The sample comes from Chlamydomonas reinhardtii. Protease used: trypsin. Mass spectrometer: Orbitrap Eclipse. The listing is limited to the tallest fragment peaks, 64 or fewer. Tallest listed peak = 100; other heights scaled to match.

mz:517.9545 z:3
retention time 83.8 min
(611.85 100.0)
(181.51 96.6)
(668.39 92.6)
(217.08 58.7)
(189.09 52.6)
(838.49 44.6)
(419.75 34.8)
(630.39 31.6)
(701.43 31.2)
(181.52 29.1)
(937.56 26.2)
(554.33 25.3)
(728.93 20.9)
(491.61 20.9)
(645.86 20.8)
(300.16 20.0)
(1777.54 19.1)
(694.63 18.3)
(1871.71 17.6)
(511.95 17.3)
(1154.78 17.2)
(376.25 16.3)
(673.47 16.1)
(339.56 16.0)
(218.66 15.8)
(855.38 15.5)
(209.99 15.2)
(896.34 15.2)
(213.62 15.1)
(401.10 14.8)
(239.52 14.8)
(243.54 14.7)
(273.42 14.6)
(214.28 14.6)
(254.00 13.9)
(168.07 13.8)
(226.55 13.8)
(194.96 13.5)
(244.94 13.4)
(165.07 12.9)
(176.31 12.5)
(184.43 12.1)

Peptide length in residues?
The peptide has 14 residues.

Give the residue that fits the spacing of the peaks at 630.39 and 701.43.
Subtraction gives 71.04, which matches the residue mass of alanine (A) (71.04).

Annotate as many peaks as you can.
630.39,y5
701.43,y6
838.49,y7
419.75,y7^2+
937.56,y8
554.33,y10^2+
611.85,y11^2+
668.39,y12^2+
217.08,b2
189.09,a2
511.95,p-H2O^3+
300.16,internal-LDA

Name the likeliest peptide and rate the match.
DTLDAVVHALLQTR, probability 0.99

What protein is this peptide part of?
Helicase C-terminal domain-containing protein (CHLRE_01g037900v5, A0A2K3E759), residues 52 to 65.